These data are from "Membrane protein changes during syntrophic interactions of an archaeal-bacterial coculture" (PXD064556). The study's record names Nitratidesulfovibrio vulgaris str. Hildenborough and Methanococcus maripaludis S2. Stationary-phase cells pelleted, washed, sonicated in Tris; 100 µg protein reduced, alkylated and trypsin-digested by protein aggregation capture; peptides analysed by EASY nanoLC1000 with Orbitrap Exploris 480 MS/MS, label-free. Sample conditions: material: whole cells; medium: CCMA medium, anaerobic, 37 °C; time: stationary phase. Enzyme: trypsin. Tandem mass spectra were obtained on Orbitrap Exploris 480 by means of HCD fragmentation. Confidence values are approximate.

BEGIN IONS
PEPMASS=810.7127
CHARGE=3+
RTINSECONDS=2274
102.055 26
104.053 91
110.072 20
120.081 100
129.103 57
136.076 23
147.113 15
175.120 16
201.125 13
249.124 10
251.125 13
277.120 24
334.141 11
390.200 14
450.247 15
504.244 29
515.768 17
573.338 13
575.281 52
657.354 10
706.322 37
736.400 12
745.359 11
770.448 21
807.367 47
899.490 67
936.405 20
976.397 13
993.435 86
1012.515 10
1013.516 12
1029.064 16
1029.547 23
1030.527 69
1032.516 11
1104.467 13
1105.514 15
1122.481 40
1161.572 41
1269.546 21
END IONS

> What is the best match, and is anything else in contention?
ATLKENLEMMFEGETMANNEK
Reliability: confident, 99%
Other contenders: none found

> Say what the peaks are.
120.081 is immonium F, 104.053 is immonium M, 993.435 is y9, 1030.527 is b9, 899.490 is b8, 129.103 is y1-H2O, 575.281 is y5, 807.367 is y7, 1161.572 is b10, 1122.481 is y10, 706.322 is y6, 504.244 is y4, 102.055 is immonium E, 277.120 is int. FE, 770.448 is b7, 1269.546 is y11, 936.405 is y8, 515.768 is b9++, 450.247 is b8++, 147.113 is y1, 390.200 is y3, 1104.467 is y10-H2O, 1013.516 is b9-H2O isotope, 334.141 is int. FEG, 1012.515 is b9-H2O, 657.354 is b6, 249.124 is int. FE-CO

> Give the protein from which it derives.
Rubrerythrin (MMP1136, Q6LY55, Methanococcus maripaludis), residues 77 to 97.

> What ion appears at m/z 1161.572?
m/z 1161.572 corresponds to b10, i.e. the first 10 residues (ATLKENLEMM), charge 1+.

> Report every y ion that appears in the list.
y1, y3, y4, y5, y6, y7, y8, y9, y10 and y11.